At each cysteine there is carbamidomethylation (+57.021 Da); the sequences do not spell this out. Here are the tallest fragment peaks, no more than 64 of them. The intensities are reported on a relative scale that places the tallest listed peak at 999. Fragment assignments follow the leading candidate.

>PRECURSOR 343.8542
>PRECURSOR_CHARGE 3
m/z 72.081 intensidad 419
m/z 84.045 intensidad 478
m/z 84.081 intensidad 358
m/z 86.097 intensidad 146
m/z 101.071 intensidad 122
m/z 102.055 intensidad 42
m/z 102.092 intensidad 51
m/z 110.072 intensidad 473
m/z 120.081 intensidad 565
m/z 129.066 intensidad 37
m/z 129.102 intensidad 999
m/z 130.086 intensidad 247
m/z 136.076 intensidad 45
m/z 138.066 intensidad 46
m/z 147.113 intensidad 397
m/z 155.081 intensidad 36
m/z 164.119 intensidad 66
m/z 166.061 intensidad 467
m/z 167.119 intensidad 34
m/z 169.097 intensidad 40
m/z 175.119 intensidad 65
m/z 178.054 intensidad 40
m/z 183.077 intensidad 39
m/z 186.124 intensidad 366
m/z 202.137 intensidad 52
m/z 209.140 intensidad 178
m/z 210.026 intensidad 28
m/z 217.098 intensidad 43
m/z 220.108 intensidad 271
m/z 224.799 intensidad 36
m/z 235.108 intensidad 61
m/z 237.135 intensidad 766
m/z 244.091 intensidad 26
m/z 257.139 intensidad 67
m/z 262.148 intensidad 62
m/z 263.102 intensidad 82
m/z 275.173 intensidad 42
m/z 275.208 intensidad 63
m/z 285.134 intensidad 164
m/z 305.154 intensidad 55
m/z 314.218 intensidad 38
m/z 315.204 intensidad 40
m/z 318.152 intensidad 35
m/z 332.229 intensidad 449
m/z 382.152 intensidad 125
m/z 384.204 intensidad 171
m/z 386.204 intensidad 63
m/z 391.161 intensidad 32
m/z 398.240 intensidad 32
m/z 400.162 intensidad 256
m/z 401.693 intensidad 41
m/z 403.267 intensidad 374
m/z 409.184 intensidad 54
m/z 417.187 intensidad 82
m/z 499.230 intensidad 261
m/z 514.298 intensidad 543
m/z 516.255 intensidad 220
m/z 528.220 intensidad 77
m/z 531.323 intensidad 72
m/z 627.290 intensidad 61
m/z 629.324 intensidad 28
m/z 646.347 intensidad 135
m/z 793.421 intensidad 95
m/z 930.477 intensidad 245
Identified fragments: Imm-V at 72.081, Imm-Q-NH3 at 84.045, Imm-K-NH3 at 84.081, Imm-Q at 101.071, Imm-H at 110.072, Imm-F at 120.081, int AG at 129.066, y1-H2O at 129.102, y1-NH3 at 130.086, y1 at 147.113, int GK at 186.124, y4++ at 202.137, a2 at 209.140, int FD-CO at 235.108, b2 at 237.135, int DQ at 244.091, int HF-CO at 257.139, int FD at 263.102, y2 at 275.208, int HF at 285.134, y3-H2O at 314.218, y3-NH3 at 315.204, y3 at 332.229, b3 at 384.204, int FDQ at 391.161, int HFD at 400.162, y4 at 403.267, b4 at 499.230, y5-NH3 at 514.298, int HFDQ at 528.220, y5 at 531.323, b5 at 627.290, y6-NH3 at 629.324, y6 at 646.347, y7 at 793.421, y8 at 930.477
Top hit: VHFDQAGKK - firm
Modifications: none | Backbone bonds with an ion: 8 of 8 | Neutral mass: 1028.541 Da | Order not shown by the fragments: none

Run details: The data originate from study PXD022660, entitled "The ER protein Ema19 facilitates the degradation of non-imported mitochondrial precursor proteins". Organisms in this study: Chlamydomonas reinhardtii and Saccharomyces cerevisiae. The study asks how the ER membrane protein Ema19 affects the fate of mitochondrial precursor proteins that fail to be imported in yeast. Recorded for this sample: material: cell lysate; medium: full medium with 2% glucose; extract: GFP-Trap co-immunoprecipitation, on-bead tryptic digest. The protease here was trypsin. Instrument | Q Exactive HF. The peak lists were processed by MaxQuant, which moves fragments of known charge to their 1+ m/z.